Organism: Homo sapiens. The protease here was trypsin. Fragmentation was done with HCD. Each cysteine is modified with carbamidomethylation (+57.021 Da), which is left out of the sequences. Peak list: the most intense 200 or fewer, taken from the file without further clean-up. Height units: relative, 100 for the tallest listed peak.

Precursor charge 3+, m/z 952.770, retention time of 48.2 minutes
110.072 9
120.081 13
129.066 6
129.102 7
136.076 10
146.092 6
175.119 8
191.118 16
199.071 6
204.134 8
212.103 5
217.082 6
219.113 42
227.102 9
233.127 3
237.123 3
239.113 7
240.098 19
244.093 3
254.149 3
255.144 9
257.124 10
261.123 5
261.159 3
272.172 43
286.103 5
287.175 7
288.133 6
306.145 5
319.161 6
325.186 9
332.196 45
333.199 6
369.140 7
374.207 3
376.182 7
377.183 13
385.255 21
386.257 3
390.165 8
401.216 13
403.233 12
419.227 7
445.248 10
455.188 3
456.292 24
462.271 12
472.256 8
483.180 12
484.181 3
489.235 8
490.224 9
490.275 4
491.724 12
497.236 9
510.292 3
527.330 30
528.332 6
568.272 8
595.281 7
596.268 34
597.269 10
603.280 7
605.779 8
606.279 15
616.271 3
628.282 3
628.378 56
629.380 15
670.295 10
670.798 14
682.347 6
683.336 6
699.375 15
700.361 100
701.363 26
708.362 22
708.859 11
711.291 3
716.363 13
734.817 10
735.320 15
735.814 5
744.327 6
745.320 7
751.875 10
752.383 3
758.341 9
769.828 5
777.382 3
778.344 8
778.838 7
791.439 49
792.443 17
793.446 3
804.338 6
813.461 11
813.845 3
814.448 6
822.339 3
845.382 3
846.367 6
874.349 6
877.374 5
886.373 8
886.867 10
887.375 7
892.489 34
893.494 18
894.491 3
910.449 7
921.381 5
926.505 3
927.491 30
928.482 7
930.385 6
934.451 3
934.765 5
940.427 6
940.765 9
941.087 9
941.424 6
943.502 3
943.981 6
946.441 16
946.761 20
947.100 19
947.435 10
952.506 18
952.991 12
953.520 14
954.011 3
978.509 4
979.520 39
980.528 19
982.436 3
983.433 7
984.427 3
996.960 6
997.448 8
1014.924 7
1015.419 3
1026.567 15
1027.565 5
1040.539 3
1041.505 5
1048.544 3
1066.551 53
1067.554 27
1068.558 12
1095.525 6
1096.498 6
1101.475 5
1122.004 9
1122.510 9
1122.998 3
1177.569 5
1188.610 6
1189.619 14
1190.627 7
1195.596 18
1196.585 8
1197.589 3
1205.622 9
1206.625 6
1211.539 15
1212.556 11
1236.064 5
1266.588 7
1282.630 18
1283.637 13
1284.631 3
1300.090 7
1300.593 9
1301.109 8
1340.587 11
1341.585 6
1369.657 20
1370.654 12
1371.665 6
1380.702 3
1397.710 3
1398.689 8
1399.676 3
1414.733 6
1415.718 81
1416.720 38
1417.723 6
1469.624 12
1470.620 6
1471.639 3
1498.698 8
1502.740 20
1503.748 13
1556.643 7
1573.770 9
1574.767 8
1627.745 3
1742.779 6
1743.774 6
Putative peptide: QQENIYSHLDEESSESSTYTAALPR at M+1
Certainty: 0.90
Alternatives: none in contention
Formula: C120H183N33O48
Calculated mass: 2854.2893 Da
Bond coverage: 19 of 24
Neutral mass: 2855.288 Da (M+1 peak)
Order not fixed by the main ion series: E3-I5, Y6-S7, H8-L9
Peak annotations: 628.378 y6, 1066.551 y10, 791.439 y7, 272.172 y2, 979.520 y9, 596.268 b5-NH3, 892.489 y8, 527.330 y5, 1067.554 y10 isotope, 456.292 y4, 385.255 y3, 946.761 prec-NH3^3, 1369.657 y13, 240.098 b2-NH3, 947.100 prec-NH3^3 isotope, 980.528 y9 isotope, 1282.630 y12, 1195.596 y11, 893.494 y8 isotope, 792.443 y7 isotope, 946.441 prec-H2O^3, 629.380 y6 isotope, 1211.539 b10-NH3, 735.320 b12-H2O^2 isotope, 606.279 b10-H2O^2 isotope, 670.798 b11-H2O^2 isotope, 1283.637 y12 isotope, 1469.624 b12-NH3, 1370.654 y13 isotope, 483.180 b4-NH3, 1068.558 y10 2nd isotope, 491.724 b8-H2O^2, 597.269 b5-NH3 isotope, 670.295 b11-H2O^2, 136.076 imm Y, 947.435 prec-NH3^3 2nd isotope, 886.867 b15-NH3^2, 734.817 b12-H2O^2, 257.124 b2, 1122.004 y20^2, 1300.593 y23^2 isotope, 1122.510 y20^2 isotope, 255.144 y2-NH3, 758.341 b6-H2O, 110.072 imm H, 605.779 b10-H2O^2, 175.119 y1, 1498.698 y14, 886.373 b15-H2O^2, 369.140 b3-NH3, 1300.090 y23^2, 887.375 b15-NH3^2 isotope, 983.433 b8-H2O isotope, 595.281 b5-H2O, 239.113 b2-H2O, 1556.643 b13-NH3, 1470.620 b12-NH3 isotope, 1743.774 y16 isotope, 1371.665 y13 2nd isotope, 217.082 int ES, 996.960 y18^2, 1742.779 y16, 1096.498 b9-NH3, 199.071 int ES-H2O, 528.332 y5 isotope, 930.385 b16-NH3^2, 1095.525 b9-H2O, 846.367 b7-NH3, 484.181 b4-NH3 isotope, 793.446 y7 2nd isotope, 1048.544 y10-H2O, 386.257 y3 isotope, 1627.745 y15, 244.093 int EN, 845.382 b7-H2O, 822.339 b14-NH3^2, 894.491 y8 2nd isotope, 1284.631 y12 2nd isotope, 982.436 b8-H2O